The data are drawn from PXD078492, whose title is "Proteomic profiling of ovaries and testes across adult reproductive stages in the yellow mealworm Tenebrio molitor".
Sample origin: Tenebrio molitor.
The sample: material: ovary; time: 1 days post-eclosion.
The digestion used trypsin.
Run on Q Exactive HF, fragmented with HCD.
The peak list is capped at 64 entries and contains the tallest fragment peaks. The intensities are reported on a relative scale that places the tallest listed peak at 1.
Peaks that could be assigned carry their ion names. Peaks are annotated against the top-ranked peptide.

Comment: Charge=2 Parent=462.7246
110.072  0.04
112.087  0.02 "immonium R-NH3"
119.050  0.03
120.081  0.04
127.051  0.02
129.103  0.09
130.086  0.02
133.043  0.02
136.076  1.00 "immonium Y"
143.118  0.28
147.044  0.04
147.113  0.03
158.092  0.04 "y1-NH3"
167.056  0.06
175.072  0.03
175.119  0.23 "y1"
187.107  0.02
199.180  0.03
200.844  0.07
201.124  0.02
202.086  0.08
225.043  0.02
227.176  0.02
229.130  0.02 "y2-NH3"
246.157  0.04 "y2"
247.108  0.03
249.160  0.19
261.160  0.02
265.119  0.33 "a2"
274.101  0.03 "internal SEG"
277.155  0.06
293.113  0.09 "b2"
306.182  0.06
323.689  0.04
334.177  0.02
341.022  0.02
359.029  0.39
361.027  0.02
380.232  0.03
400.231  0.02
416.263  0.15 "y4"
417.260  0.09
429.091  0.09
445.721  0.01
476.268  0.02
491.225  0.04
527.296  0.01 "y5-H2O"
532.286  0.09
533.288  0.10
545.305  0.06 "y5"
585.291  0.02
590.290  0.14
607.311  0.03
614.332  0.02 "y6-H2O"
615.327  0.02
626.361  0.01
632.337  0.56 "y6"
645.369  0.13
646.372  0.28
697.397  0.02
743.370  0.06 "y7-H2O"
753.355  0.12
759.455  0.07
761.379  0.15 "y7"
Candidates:
  YESEGIAR [very strong]
Modifications: none | Elemental formula: C39H61N11O15 | Calculated monoisotopic mass: 923.4349 Da | Precursor mass error: -0.2 ppm | Intensity explained: 48% | Bonds covered: 6 of 7 | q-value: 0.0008 | Source protein: Myosin heavy chain, muscle (GEV33_005107, A0A8J6HQ90) | Organism: Tenebrio molitor | Observed mass: 923.435 Da | Order taken from the database: G5-I6